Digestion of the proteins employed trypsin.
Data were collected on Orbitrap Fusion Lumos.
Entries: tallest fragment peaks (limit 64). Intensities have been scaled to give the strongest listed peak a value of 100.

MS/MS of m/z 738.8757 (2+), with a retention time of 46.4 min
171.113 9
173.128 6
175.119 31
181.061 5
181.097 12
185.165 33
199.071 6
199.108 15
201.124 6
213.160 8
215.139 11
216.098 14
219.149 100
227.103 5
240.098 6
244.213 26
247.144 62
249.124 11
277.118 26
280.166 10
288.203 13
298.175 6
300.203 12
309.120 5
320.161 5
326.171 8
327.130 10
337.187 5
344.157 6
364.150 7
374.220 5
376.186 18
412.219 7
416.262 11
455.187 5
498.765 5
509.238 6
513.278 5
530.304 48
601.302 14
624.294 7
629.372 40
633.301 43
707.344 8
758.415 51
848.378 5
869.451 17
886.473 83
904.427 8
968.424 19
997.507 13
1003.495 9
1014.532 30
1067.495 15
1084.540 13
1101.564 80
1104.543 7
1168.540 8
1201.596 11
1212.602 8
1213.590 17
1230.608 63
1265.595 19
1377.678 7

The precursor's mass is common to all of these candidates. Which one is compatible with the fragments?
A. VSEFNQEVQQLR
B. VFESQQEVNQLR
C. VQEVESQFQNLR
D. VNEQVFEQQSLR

It is B, VFESQQEVNQLR.

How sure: firm, 99%
What each peak is: a2 (219.149), y7 (886.473), y9 (1101.564), y10 (1230.608), b2 (247.144), y6 (758.415), y4 (530.304), y5 (629.372), y1 (175.119), y8 (1014.532), int FE (277.118), b3 (376.186), y7-NH3 (869.451), y10-NH3 (1213.590), int SQ (216.098), y9-NH3 (1084.540), y8-NH3 (997.507), y2 (288.203), int FE-CO (249.124), y3 (416.262), y10-H2O (1212.602), y11 (1377.678), int FES (364.150), int SQQ (344.157), y8-H2O++ (498.765), b7 (848.378), y4-NH3 (513.278)